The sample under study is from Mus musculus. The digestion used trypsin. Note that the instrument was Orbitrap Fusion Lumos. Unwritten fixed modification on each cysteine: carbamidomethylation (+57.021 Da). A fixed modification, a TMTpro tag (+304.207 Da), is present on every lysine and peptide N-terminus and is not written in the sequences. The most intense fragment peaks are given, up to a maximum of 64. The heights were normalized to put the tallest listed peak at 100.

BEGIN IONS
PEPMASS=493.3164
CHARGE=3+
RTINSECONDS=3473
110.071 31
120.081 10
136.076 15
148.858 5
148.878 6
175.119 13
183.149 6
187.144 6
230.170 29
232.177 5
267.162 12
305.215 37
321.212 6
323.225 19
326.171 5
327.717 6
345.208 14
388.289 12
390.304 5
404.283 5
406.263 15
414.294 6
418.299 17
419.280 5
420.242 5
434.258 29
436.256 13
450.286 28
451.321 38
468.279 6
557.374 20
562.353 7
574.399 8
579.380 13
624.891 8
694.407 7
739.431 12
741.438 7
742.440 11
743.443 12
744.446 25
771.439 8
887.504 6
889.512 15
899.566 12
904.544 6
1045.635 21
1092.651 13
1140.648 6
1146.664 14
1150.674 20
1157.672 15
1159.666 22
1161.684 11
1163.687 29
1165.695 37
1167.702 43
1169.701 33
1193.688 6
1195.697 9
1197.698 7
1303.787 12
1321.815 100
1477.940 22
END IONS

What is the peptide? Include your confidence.
LRPLDQK
Chance of being right: 0.98
Close rivals: none

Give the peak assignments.
451.321 (y1), 579.380 (y2), 694.407 (y3), 904.544 (y5), 418.299 (b1), 574.399 (b2), 899.566 (b5), 450.286 (b5 2+), 562.353 (y2-NH3), 557.374 (b2-NH3), 327.717 (b3-NH3 2+), 390.304 (a1), 1477.940 (precursor), 305.215 (cleaved tag)

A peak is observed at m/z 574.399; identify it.
Ion b2 is the peak at m/z 574.399: the first 2 residues (LR), charge 1+.

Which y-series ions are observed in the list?
y1, y2, y3 and y5.

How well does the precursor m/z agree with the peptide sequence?
With a calculated m/z of 493.3164, the error comes to 0.0 ppm.

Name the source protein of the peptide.
Neuroguidin (Ngdn, Q9DB96), residues 99 to 105.